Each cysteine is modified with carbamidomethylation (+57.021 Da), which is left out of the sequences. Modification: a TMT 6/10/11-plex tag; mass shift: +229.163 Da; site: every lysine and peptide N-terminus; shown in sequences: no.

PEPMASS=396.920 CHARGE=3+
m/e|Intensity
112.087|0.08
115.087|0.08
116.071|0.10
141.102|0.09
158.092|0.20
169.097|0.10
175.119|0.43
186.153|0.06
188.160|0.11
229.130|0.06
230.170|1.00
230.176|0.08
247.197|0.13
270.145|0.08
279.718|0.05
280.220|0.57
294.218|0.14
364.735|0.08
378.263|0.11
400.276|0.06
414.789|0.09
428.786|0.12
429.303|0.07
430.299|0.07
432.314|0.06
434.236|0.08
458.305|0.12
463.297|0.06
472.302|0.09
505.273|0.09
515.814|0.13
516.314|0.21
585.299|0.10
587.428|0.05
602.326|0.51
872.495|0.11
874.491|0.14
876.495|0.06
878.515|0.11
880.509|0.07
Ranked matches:
1) KPATSAR: 0.99
Modifications: only the fixed ones
Explained intensity: 56%
Fragment annotation:
* 112.087 = immonium R-NH3
* 158.092 = y1-NH3
* 169.097 = y5+++
* 175.119 = y1
* 229.130 = y2-NH3
* 230.170 = intact tag
* 270.145 = int PAT
* 294.218 = b1++
* 378.263 = b3++
* 428.786 = b4++
* 434.236 = y4
* 463.297 = b5-H2O++
* 472.302 = b5++
* 505.273 = y5
* 585.299 = y6-NH3
* 587.428 = b1
* 602.326 = y6

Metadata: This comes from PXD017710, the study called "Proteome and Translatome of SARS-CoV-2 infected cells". Source species: Homo sapiens. The sample: run type: fraction series; material: cells; fraction: 6. Protease for the digest: trypsin. MS instrument: Q Exactive HF | fragmentation: HCD.